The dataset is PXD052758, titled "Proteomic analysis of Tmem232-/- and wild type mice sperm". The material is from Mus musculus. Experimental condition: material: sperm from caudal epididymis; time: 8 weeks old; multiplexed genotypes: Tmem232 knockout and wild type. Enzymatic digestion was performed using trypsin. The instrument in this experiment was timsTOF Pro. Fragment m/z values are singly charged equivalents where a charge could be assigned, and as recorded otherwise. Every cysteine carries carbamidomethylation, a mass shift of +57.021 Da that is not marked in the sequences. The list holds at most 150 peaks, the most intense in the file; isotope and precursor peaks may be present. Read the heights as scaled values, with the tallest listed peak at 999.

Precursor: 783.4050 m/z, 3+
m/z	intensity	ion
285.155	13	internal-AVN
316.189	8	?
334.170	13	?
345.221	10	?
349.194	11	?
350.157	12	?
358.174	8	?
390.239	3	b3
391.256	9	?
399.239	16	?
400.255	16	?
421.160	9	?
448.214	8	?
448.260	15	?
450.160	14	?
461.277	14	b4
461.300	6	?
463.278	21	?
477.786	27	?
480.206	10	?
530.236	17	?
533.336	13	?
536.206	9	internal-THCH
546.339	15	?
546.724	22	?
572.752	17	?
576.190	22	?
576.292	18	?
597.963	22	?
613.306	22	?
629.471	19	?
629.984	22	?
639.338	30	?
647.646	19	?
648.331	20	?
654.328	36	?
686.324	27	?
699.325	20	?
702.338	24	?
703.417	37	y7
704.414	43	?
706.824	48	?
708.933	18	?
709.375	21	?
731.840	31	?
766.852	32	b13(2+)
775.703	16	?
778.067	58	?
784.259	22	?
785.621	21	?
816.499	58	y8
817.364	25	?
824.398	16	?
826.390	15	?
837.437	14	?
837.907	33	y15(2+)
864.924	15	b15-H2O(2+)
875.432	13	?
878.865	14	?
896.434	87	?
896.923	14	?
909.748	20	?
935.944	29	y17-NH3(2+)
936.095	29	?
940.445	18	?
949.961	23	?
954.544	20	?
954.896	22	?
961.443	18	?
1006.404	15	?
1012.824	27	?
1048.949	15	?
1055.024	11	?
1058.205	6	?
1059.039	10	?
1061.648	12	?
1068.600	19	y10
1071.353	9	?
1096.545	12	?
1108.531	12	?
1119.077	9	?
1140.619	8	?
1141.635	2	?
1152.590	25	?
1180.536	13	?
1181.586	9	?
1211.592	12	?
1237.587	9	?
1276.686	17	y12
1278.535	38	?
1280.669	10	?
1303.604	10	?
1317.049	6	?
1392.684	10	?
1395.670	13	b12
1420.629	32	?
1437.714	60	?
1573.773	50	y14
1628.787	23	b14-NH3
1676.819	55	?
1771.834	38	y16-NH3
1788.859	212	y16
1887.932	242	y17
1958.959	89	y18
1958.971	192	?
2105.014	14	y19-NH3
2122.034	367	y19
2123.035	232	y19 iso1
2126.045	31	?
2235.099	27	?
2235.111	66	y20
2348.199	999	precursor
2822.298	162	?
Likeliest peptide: LLYAVNTHCHADHITGTGVLR - 0.99
Theoretical neutral mass: 2347.1855 Da; Error: +3.2 ppm; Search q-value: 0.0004; Species: Mus musculus